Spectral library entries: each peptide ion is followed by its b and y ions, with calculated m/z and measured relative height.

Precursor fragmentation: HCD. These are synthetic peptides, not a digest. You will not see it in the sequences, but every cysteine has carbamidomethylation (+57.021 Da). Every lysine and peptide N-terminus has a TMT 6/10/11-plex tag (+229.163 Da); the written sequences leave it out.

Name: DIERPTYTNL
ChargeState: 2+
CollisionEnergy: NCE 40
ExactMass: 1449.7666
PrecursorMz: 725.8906
mz: [132.102,246.145,345.197,458.281,471.266,552.798,587.324,603.322,660.343,708.356,864.457,993.500,1106.584]
y: [7,16,100,48,12,9,62,12,25,18,14,21,52]
ann: ["y1","y2","b1","b2","b6++","b7++","b3","b8++","b9++","y6","y7","y8","y9"]

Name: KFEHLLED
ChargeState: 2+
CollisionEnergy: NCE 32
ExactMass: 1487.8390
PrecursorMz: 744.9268
mz: [263.087,500.803,557.345,587.428,613.887,626.314,678.408,734.497,863.539,1000.598]
y: [1,100,69,4,31,2,19,2,5,3]
ann: ["y2","b4++","b5++","b1","b6++","y5","b7++","b2","b3","b4"]

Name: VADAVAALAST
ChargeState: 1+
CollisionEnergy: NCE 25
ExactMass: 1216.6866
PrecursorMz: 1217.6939
mz: [329.239,400.276,515.303,586.340,685.408,756.445,827.482,940.567,1011.604,1098.636]
y: [12,10,53,28,71,66,96,100,82,32]
ann: ["b1","b2","b3","b4","b5","b6","b7","b8","b9","b10"]

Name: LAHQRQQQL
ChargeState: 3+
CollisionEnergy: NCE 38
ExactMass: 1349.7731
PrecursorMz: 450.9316
mz: [132.102,276.179,343.254,414.291,418.259,482.288,546.317,551.350,610.346,672.379,800.437]
y: [16,21,43,100,27,31,49,25,11,7,11]
ann: ["y1","b3++","b1","b2","b5++","b6++","b7++","b3","b8++","y5","y6"]

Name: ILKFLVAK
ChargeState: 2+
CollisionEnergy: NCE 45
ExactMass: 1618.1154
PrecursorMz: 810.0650
mz: [343.254,376.276,447.313,456.338,480.836,537.378,546.381,582.399,586.912,638.941,659.465,806.534,813.596,960.665,1073.749,1163.792,1172.817,1243.854,1276.876]
y: [100,58,55,63,12,11,35,4,2,7,32,34,89,66,47,9,21,7,8]
ann: ["b1","y1","y2","b2","b4++","b5++","y3","y6++","b6++","y7++","y4","y5","b3","b4","b5","y6","b6","b7","y7"]

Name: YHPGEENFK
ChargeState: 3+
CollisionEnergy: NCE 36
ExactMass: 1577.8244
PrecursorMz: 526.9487
mz: [265.650,314.176,342.687,376.276,393.234,407.208,471.730,523.344,525.277,528.751,530.292,602.285,637.387,684.367,766.430,813.409,895.472,942.452,952.494,1049.547,1056.495]
y: [8,4,20,48,46,18,12,30,17,7,100,1,27,3,18,4,9,1,16,3,1]
ann: ["b2++","b3++","b4++","y1","b1","b5++","b6++","y2","y7++","b7++","b2","b8++","y3","b4","y4","b5","y5","b6","y6","y7","b7"]

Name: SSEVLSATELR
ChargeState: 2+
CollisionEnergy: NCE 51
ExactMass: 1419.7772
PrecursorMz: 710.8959
mz: [175.119,288.203,317.202,404.234,417.246,518.293,533.277,589.330,632.345,676.362,745.429,832.461,888.515,903.498,1246.673]
y: [67,34,16,20,2,1,100,2,50,2,14,6,1,2,1]
ann: ["y1","y2","b1","b2","y3","y4","b3","y5","b4","y6","b5","b6","y8","b7","b10"]

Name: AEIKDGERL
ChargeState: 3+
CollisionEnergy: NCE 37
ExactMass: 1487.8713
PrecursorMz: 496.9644
mz: [132.102,288.203,301.207,430.250,450.800,473.780,474.267,508.313,530.322,536.824,543.334,594.843,601.345]
y: [7,14,7,18,25,7,68,100,11,18,4,7,36]
ann: ["y1","y2","b1","b2","b4++","y6++","y4","b5++","y7++","b6++","b3","y8++","b7++"]

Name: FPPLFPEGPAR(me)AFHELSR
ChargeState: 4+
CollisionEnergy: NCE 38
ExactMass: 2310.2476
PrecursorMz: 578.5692
mz: [175.119,262.151,321.172,375.235,377.239,418.895,474.291,494.260,504.278,571.344,599.328,627.839,641.337,684.428,692.360,740.886,788.405,814.421,831.497,859.442,870.963]
y: [9,2,2,9,73,2,14,24,5,2,8,61,4,62,38,100,3,11,10,5,1]
ann: ["y1","y2","y5++","y3","b1","y11+++","b2","y13+++","y4","b3","y10++","y11++","y5","b4","y12++","y13++","y6","y14++","b5","y7","y15++"]

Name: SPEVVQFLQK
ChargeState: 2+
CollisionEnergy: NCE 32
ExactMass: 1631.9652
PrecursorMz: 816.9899
mz: [317.202,376.276,504.334,543.298,617.418,642.366,658.892,741.434,764.487,869.493,892.545,991.614,1016.561,1090.682,1129.646,1219.725,1257.704,1316.778]
y: [100,46,42,38,35,43,14,34,40,33,42,32,23,15,17,4,10,55]
ann: ["b1","y1","y2","b3","y3","b4","y9++","b5","y4","b6","y5","y6","b7","y7","b8","y8","b9","y9"]